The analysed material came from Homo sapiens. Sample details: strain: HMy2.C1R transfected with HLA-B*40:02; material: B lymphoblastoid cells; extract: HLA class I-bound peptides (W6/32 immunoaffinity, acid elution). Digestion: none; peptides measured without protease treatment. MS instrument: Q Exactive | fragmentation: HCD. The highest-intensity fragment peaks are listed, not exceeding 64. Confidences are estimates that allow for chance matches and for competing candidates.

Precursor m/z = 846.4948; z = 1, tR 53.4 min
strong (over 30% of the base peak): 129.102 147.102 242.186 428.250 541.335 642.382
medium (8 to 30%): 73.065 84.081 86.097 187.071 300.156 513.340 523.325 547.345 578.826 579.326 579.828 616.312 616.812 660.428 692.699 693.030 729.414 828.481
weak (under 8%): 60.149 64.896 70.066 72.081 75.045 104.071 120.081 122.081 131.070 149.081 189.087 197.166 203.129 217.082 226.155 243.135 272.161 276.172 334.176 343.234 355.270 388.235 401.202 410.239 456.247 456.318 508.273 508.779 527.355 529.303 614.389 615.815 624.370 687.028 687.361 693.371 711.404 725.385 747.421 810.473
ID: GELKITSV, secure, 99%
Mods: none; Formula: C37H67N9O13; Calculated monoisotopic mass: 845.4858 Da; Intensity explained: 52%; Protein's organism: Homo sapiens; Order taken from the database: G1-E2
Fragment matches: 547.35 (y5), 660.43 (y6), 187.07 (b2), 300.16 (b3), 428.25 (b4), 541.34 (b5), 642.38 (b6), 729.41 (b7), 410.24 (b4-H2O), 523.33 (b5-H2O), 624.37 (b6-H2O), 711.40 (b7-H2O), 272.16 (a3), 513.34 (a5), 614.39 (a6), 828.48 (p-H2O), 189.09 (internal TS), 242.19 (internal LK), 243.14 (internal EL), 343.23 (internal KIT), 355.27 (internal LKI), 456.32 (internal LKIT), 72.08 (imm. V), 84.08 (imm. K-NH3), 86.10 (imm. L/I)